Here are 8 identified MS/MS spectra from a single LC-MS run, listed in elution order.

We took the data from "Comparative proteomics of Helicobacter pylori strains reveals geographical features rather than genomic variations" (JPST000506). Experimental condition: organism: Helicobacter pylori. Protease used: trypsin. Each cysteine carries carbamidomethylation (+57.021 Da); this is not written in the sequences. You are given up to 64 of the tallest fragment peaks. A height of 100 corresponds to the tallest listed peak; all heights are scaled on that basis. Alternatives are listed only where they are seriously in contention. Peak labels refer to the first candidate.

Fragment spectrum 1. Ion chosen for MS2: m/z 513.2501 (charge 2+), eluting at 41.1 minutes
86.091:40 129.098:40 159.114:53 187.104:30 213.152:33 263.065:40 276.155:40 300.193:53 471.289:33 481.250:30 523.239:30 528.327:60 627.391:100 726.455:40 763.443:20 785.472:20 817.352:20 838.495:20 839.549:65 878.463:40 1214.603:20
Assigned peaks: 276.155 = y2 +EK, 763.443 = y6, 878.463 = y7 +D, 263.065 = b2 +M(+15.99)D, 481.250 = precursor-CH4SO(2+)
Call: M(+15.99)DFINIEK
Est. probability: 90%
Modified residues: oxidation on M1; Cleavages seen: 3 of 7; Residues whose order the peaks leave open: F3-I6, E7-K8

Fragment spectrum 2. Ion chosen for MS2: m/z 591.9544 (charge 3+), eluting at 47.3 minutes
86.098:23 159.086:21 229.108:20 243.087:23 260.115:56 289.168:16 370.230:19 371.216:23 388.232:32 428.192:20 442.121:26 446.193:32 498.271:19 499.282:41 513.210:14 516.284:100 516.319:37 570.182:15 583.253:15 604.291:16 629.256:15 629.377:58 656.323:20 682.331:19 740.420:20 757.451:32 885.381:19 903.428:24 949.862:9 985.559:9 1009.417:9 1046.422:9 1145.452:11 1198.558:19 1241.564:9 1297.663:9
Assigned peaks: 388.232 = y3 +VNR, 516.284 = y4 +Q, 629.377 = y5 +I, 446.193 = b3 +VCW, 1145.452 = b9, 1198.558 = y10-NH3, 656.323 = y11-NH3(2+), 86.098 = imm L/I
Call: VCWLDDNNQIQVNR
Est. probability: 90%
Modified residues: only the fixed ones; Cleavages seen: 4 of 13; Residues whose order the peaks leave open: V1-W3, L4-Q9, V12-R14

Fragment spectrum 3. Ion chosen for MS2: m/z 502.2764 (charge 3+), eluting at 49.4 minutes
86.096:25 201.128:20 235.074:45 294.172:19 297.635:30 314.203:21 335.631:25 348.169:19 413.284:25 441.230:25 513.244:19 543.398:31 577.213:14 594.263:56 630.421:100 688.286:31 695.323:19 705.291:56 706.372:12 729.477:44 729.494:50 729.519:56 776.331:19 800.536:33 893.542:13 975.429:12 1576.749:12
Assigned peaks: 543.398 = y5, 630.421 = y6 +S, 729.494 = y7 +V, 800.536 = y8 +A, 235.074 = b2 +M(+15.99)S, 705.291 = b6, 776.331 = b7 +A, 201.128 = y2-NH3, 413.284 = y4-NH3, 86.096 = imm L/I
Call: M(+15.99)SLDNQAVSILVAK
Est. probability: 90%
Modified residues: oxidation on M1; Cleavages seen: 5 of 13; Residues whose order the peaks leave open: M1-S2, L3-Q6, I10-K14

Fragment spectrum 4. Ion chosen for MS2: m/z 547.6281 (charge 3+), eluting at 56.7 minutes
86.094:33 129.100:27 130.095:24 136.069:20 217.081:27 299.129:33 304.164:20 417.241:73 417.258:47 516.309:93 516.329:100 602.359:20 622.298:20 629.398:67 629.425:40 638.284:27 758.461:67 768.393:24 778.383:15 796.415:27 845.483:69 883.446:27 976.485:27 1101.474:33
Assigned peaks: 304.164 = y2 +ER, 417.241 = y3 +I, 516.309 = y4 +V, 629.398 = y5 +I, 845.483 = y7 +SE, 622.298 = b5-H2O, 778.383 = b7-H2O, 217.081 = internal SE, 86.094 = imm L/I
Call: ELYYAGVSEIVIER
Est. probability: 90%
Modified residues: none; Cleavages seen: 5 of 13; Residues whose order the peaks leave open: E1-V7, S8-E9, E13-R14

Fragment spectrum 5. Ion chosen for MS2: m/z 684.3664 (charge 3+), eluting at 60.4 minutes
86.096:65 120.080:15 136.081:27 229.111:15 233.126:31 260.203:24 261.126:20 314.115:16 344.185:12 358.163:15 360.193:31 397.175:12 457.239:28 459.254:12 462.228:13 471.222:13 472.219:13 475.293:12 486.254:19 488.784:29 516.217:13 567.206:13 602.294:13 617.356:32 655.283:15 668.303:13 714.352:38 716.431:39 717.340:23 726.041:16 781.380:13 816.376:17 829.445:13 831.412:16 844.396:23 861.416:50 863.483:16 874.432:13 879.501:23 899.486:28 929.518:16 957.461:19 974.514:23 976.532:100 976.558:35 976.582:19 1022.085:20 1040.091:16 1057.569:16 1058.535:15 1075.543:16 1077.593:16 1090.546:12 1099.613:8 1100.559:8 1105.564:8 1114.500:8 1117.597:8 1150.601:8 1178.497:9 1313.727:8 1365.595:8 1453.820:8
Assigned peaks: 260.203 = y2 +IK, 617.356 = y5 +VEE, 716.431 = y6 +V, 879.501 = y7 +Y, 976.532 = y8 +P, 488.784 = y8(2+), 1077.593 = y9 +T, 472.219 = b4, 714.352 = b6 +IE, 861.416 = b7 +F, 974.514 = b8 +L, 1075.543 = b9 +T, 844.396 = b7-NH3, 957.461 = b8-NH3, 1058.535 = b9-NH3, 358.163 = internal VEE, 360.193 = internal PYV, 86.096 = imm L/I, 120.080 = imm F
Call: NNDKIEFLTPYVVEEIK
Est. probability: 90%
Modified residues: none; Cleavages seen: 9 of 16; Residues whose order the peaks leave open: N1-K4, I5-E6, V13-E15, I16-K17

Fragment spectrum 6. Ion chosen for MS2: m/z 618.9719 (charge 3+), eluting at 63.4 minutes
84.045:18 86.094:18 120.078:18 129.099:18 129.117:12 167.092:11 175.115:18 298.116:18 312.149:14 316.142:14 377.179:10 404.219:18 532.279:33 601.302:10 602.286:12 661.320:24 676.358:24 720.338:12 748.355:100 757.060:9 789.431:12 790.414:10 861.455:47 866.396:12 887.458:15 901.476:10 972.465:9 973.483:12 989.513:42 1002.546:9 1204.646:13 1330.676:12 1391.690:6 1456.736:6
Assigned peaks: 532.279 = y4, 661.320 = y5 +E, 748.355 = y6 +S, 866.396 = b8, 972.465 = y8-NH3, 377.179 = internal FTQ, 84.045 = imm E-H2O, 86.094 = imm L/I, 120.078 = imm F
Call: GVNEAFFTQLSEEVER
Est. probability: 90%
Modified residues: none; Cleavages seen: 4 of 15; Residues whose order the peaks leave open: G1-T8, Q9-L10, E13-R16

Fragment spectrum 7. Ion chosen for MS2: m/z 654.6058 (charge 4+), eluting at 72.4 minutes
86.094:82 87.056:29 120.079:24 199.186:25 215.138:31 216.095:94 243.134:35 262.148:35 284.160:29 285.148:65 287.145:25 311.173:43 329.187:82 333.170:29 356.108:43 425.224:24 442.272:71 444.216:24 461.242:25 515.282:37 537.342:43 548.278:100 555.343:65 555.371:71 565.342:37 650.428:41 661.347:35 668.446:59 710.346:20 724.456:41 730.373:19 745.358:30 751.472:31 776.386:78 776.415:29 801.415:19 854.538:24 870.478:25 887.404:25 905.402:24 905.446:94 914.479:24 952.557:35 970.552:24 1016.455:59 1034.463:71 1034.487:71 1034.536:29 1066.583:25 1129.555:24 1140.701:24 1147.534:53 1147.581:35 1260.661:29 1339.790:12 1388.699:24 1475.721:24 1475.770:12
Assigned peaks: 776.386 = y7, 1034.463 = y9 +EE, 1147.534 = y10 +L, 1388.699 = y13 +GAL, 1475.721 = y14 +S, 216.095 = b2 +NT, 329.187 = b3 +I, 442.272 = b4 +L, 555.343 = b5 +I, 668.446 = b6 +L, 970.552 = b9 +TSN, 444.216 = y4-H2O, 887.404 = y8-H2O, 1016.455 = y9-H2O, 1129.555 = y10-H2O, 311.173 = b3-H2O, 537.342 = b5-H2O, 650.428 = b6-H2O, 751.472 = b7-H2O, 952.557 = b9-H2O, 87.056 = a1, 215.138 = internal TI, 243.134 = internal LE, 86.094 = imm L/I
Call: NTILILTSNVASGALLEENLSEADK
Est. probability: 90%
Modified residues: none; Cleavages seen: 11 of 24; Residues whose order the peaks leave open: N1-T2, T7-N9, V10-A11, G13-L15, N19-K25

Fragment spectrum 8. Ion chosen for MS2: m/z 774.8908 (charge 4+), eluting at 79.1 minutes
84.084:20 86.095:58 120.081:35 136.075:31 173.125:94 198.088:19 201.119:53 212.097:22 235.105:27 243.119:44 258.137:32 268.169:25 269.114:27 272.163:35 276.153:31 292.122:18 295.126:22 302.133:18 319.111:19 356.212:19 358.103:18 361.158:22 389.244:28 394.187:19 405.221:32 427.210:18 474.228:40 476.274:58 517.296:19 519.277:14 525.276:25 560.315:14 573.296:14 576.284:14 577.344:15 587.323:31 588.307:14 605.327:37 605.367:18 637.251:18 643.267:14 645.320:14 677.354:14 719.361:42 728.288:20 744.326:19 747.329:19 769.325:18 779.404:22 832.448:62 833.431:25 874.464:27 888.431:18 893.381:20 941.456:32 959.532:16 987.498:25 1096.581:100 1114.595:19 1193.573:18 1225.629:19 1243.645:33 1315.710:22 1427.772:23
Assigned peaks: 276.153 = y2 +EK, 389.244 = y3 +L, 476.274 = y4 +S, 719.361 = y6 +NE, 832.448 = y7 +L, 1243.645 = y10 +FTY, 1427.772 = y12 +LA, 201.119 = b2 +SI, 272.163 = b3 +A, 605.327 = b6 +YGI, 1225.629 = y10-H2O, 941.456 = y17-NH3(2+), 474.228 = b5-H2O, 587.323 = b6-H2O, 525.276 = internal FTYL, 86.095 = imm L/I, 120.081 = imm F, 136.075 = imm Y
Call: SIAYGIAQSCFNQGATLAFTYLNESLEK
Est. probability: 90%
Modified residues: only the fixed ones; Cleavages seen: 10 of 27; Residues whose order the peaks leave open: S1-I2, Y4-I6, A7-T16, L17-A18, F19-Y21, N23-E24, E27-K28